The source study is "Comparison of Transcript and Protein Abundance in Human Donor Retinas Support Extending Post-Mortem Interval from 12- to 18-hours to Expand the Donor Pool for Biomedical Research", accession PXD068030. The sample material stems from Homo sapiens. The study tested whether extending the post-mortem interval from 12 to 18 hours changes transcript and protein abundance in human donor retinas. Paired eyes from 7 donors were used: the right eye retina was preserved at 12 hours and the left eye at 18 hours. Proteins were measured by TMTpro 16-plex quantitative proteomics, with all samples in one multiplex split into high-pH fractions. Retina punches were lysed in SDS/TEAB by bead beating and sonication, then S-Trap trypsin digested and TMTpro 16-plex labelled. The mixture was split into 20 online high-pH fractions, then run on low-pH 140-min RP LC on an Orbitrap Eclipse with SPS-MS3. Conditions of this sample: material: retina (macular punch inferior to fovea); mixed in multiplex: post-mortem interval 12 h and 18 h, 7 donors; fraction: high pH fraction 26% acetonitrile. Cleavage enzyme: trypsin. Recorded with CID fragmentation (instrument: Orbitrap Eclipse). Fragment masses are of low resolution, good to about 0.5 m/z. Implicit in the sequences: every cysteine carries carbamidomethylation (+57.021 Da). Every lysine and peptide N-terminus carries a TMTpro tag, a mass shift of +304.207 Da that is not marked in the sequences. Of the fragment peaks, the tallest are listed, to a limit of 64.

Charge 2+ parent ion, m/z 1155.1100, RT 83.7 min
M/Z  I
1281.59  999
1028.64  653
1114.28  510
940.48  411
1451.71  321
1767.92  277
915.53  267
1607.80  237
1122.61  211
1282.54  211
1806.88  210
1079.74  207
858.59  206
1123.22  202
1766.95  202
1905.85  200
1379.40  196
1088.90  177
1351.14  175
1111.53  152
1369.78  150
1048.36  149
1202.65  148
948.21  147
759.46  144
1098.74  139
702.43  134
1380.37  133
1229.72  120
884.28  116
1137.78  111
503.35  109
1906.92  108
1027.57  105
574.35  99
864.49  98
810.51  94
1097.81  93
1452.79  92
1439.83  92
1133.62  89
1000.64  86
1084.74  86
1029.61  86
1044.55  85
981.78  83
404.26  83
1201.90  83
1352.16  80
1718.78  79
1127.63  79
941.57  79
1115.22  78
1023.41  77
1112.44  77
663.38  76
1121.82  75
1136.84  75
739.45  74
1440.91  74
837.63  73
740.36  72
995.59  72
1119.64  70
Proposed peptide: VVAQGVGIPEDSIFTMADR (confidence 99%)
Elemental formula: C95[13C]7H166N24[15N]2O32S
Error: -0.1 ppm
Bonds covered: 10 of 18
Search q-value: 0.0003
Precursor neutral mass: 2308.205 Da
Labelled peaks: 740.36 y6, 940.48 y8, 1281.59 y11, 1451.71 y13, 1607.80 y15, 1806.88 y17, 1905.85 y18, 404.26 b1, 503.35 b2, 574.35 b3, 702.43 b4, 759.46 b5, 858.59 b6, 915.53 b7, 1028.64 b8, 1369.78 b11, 1718.78 y16-17, 1439.83 b12-17, 1000.64 a8, 941.57 y8 M+1, 1029.61 b8 M+1, 1282.54 y11 M+1, 1440.91 b12-17 M+1, 1452.79 y13 M+1, 1906.92 y18 M+1